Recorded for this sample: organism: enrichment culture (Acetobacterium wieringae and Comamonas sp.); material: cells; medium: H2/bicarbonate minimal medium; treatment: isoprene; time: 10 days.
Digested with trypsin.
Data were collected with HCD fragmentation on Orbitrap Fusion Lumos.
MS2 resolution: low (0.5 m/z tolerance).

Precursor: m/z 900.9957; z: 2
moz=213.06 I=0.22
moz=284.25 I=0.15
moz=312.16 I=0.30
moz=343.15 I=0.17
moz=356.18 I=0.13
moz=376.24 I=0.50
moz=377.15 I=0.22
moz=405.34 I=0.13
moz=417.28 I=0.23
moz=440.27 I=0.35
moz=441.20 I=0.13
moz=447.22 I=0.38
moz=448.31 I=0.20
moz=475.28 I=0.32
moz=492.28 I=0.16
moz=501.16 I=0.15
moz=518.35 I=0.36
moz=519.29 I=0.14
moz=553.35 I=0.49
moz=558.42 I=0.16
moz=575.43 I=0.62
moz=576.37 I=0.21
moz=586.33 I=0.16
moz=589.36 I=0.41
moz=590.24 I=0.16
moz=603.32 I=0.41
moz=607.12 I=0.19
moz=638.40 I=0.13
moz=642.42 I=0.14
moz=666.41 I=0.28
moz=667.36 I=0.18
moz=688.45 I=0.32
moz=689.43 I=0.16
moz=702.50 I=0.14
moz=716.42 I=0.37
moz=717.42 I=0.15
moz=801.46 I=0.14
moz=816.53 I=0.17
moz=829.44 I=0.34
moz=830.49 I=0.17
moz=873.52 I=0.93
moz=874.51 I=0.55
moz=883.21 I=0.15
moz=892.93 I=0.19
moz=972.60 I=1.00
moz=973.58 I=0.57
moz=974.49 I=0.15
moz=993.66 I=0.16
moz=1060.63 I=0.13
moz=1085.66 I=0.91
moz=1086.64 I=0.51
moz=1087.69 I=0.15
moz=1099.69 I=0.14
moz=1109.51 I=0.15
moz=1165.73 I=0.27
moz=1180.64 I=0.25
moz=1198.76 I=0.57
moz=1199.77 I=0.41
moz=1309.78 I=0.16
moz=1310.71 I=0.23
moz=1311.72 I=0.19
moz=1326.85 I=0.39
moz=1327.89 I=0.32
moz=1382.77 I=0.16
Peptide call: YPDVQLIVGNIATGAAAK
Certainty: 0.99
PTMs: none | Monoisotopic mass: 1799.9781 Da | Error: -0.7 ppm | Share of listed intensity explained: 60% | Cleavages seen: 11 of 17 | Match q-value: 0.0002
Interpreted peaks: b3+ (376.24), y5+ (417.28), b4+ (475.28), y6+ (518.35), y6+ iso1 (519.29), b5-NH3+ (586.33), y7+ (589.36), y7+ iso1 (590.24), b5+ (603.32), a6+ (688.45), y8+ (702.50), b6+ (716.42), b6+ iso1 (717.42), a7+ (801.46), y9+ (816.53), b7+ (829.44), b7+ iso1 (830.49), y10+ (873.52), y10+ iso1 (874.51), y11+ (972.60), y11+ iso1 (973.58), y12+ (1085.66), y12+ iso1 (1086.64), b10+ (1099.69), y13+ (1198.76), y13+ iso1 (1199.77), y14-NH3+ (1309.78), y14+ (1326.85), y14+ iso1 (1327.89)